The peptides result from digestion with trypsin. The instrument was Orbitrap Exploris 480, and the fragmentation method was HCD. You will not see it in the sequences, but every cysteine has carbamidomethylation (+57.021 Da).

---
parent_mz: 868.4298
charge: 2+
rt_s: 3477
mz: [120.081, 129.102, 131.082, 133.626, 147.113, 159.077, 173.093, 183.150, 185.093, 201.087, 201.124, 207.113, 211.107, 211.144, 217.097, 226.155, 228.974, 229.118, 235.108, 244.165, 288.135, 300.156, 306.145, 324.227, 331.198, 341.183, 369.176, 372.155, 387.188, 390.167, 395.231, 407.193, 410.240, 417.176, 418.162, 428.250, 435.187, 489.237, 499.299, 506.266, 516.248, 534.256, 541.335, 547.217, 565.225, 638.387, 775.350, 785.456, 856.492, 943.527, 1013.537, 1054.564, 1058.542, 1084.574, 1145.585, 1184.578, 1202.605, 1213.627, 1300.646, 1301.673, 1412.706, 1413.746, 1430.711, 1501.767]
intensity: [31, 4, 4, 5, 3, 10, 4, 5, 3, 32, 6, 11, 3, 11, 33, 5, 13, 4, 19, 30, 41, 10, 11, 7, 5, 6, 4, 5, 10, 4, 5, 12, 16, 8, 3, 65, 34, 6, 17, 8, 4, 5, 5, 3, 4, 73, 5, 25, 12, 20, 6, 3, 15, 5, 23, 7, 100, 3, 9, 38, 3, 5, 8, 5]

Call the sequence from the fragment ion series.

Taking the precursor at m/z 868.4298 with its charge of 2+, we get a neutral mass of 1734.845 Da.

y series, read from the C-terminus, beginning at water plus a proton (19.018):
y1 147.113: +128.095 = K
y2 244.165: +97.052 = P
y3 331.198: +87.033 = S
y4 428.250: +97.052 = P
y5 541.335: +113.085 = L/I
y6 638.387: +97.052 = P
y7 785.456: +147.069 = F
y8 856.492: +71.036 = A
y9 943.527: +87.035 = S
y10 1058.542: +115.015 = D
y11 1145.585: +87.043 = S
y12 1202.605: +57.020 = G
y13 1301.673: +99.068 = V
y14 1430.711: +129.038 = E
Gap between the last y ion and the whole peptide (MH+): 305.14 = an unread stretch

Stepping through the b ions from the N-terminus, beginning from a proton (1.007):
b2 235.108: +234.101 = a gap that fits A + Y, or F + S, or H + P (order open)
b3 306.145: +71.037 = A
b4 435.187: +129.042 = E
b5 534.256: +99.069 = V

Sequence with mass gaps: <gap 234.101>AEVGSDSAFPLPSPK. Each L may be isoleucine.

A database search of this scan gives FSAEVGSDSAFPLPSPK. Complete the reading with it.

FS accounts for the 234.101 gap (calc. 234.100).
Whole peptide: calculated 1734.846 Da, measured 1734.845.

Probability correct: 99%
Matched peaks:
1202.61,y12
638.39,y6
428.25,y4
288.14,b3-H2O
1301.67,y13
435.19,b4
217.10,b2-H2O
201.09,int(AE)
120.08,immonium F
244.17,y2
785.46,y7
1145.59,y11
943.53,y9
235.11,b2
410.24,y4-H2O
1058.54,y10
856.49,y8
407.19,a4
211.14,int(PL)
306.15,b3
207.11,a2
300.16,int(AEV)
159.08,int(SA)
387.19,int(SAEV)
417.18,b4-H2O
1430.71,y14
201.12,int(EV-CO)
331.20,y3
226.16,y2-H2O
541.34,y5
183.15,int(PL-CO)
395.23,int(PLPS)
534.26,b5
129.10,y1-H2O
516.25,b5-H2O
229.12,int(EV)
173.09,int(AE-CO)
131.08,int(SA-CO)
1412.71,y14-H2O
147.11,y1
185.09,int(PS)
211.11,int(EV-H2O)